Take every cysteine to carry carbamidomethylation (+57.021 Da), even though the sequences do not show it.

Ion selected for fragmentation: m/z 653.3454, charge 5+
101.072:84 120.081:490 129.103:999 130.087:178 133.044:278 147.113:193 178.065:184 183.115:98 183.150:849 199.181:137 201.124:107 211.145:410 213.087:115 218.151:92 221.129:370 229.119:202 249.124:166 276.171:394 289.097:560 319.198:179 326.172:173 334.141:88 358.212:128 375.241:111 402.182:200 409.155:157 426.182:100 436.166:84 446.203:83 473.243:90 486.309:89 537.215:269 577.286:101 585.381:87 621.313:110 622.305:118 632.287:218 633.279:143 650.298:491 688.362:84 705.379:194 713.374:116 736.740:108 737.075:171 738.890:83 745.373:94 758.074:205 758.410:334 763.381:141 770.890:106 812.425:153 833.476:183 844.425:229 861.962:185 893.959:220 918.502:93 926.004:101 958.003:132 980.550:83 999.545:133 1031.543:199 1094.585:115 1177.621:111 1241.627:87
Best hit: TFCQLILDPIFKVFDAIM[+15.9949]NFKKEETAK
Conf.: 0.99
Alternatives: none close
Modified residues: oxidation on M18
Calculated mass: 3261.6818 Da
Mass error: +2.7 ppm
Share of listed intensity explained: 90%
From protein: Elongation factor 2 (EEF2, P13639)
Location: 288-314
Species: Homo sapiens
Assignments: {"imm Q": 101.072, "imm F": 120.081, "y(1)-H2O": 129.103, "y(1)-NH3": 130.087, "imm C(cam)": 133.044, "y(1)": 147.113, "internal PI-CO": 183.150, "y(2)-NH3": 201.124, "internal PI": 211.145, "internal DP": 213.087, "y(2)": 218.151, "a(2)": 221.129, "internal LD": 229.119, "b(2)": 249.124, "internal FK": 276.171, "internal CQ": 289.097, "y(3)": 319.198, "internal LDP": 326.172, "internal FDA": 334.141, "internal PIF": 358.212, "internal FKV": 375.241, "internal CQL": 402.182, "b(3)": 409.155, "internal FCQ": 436.166, "internal DPIF": 473.243, "internal PIFK": 486.309, "b(4)": 537.215, "y(5)": 577.286, "internal PIFKV": 585.381, "y(10)++": 621.313, "a(5)": 622.305, "b(5)-H2O": 632.287, "b(5)": 650.298, "y(6)": 705.379, "y(12)++": 713.374, "y(13)-CH4SO++": 738.890, "b(6)-H2O": 745.373, "y(19)+++": 758.074, "y(19)+++ isotope": 758.410, "b(6)": 763.381, "y(13)++": 770.890, "y(14)-CH4SO++": 812.425, "y(7)": 833.476, "y(14)++": 844.425, "y(15)-CH4SO++": 861.962, "y(15)++": 893.959, "y(16)-CH4SO++": 926.004, "y(16)++": 958.003, "y(8)": 980.550, "y(17)-CH4SO++": 999.545, "y(17)++": 1031.543, "y(9)": 1094.585, "y(10)-CH4SO": 1177.621, "y(10)": 1241.627}

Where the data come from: The biological material was derived from Homo sapiens. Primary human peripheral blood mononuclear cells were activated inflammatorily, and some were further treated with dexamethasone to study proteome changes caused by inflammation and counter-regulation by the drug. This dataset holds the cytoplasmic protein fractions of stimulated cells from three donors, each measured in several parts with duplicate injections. Sample details: material: peripheral blood mononuclear cells; treatment: inflammatory stimulation; extract: cytoplasmic protein fraction; method: Q Exactive, shotgun LC-MS/MS. Digestion of the proteins employed trypsin. How were the ions fragmented? By HCD.